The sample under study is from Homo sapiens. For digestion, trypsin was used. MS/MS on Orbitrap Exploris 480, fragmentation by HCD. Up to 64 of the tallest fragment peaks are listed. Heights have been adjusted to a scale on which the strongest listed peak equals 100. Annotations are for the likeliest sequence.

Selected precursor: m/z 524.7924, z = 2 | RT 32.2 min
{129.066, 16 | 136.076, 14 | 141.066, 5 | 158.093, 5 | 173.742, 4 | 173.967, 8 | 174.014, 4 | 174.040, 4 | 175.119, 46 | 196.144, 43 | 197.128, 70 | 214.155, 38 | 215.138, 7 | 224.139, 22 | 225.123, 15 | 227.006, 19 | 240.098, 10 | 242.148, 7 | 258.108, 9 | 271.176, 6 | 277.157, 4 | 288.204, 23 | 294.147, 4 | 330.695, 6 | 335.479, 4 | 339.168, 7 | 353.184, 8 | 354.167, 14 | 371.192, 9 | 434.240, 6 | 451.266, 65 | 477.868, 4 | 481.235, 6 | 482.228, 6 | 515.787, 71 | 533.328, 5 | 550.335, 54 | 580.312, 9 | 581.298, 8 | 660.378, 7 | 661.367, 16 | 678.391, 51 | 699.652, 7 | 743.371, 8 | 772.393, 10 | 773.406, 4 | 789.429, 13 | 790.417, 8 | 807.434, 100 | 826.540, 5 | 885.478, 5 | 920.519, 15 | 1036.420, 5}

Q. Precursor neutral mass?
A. Subtract 1.00728 from the m/z and multiply the result by 2: 1047.570 Da.

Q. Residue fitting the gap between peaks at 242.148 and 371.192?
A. Taking the difference yields 129.044, in agreement with glutamate (E), residue mass 129.043.

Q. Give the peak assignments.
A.
y1 +R	175.119
y2 +I	288.204
y3 +Y	451.266
y4 +V	550.335
y5 +Q	678.391
y6 +E	807.434
y7 +L	920.519
b2 +QL	242.148
b3 +E	371.192
y1-17	158.093
y2-17	271.176
y3-17	434.240
y5-17	661.367
y6-18	789.429
b2-18	224.139
b2-17	225.123
b3-18	353.184
b3-17	354.167
b4-18	481.235
b4-17	482.228
b5-18	580.312
b5-17	581.298
b6-18	743.371
a2	214.155
p-18^2	515.787
EQ-18 internal	240.098
EQ internal	258.108
YI internal	277.157
imm Y	136.076

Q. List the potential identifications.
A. QLEQVYIR
Certainty: 99%

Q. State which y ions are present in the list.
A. y1, y2, y3, y4, y5, y6 and y7.

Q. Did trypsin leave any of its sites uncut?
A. No site was missed.

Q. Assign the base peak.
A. m/z 807.434 is assigned as y6, that is, the last 6 residues (EQVYIR), charge 1+.

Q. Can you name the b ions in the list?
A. b2 and b3.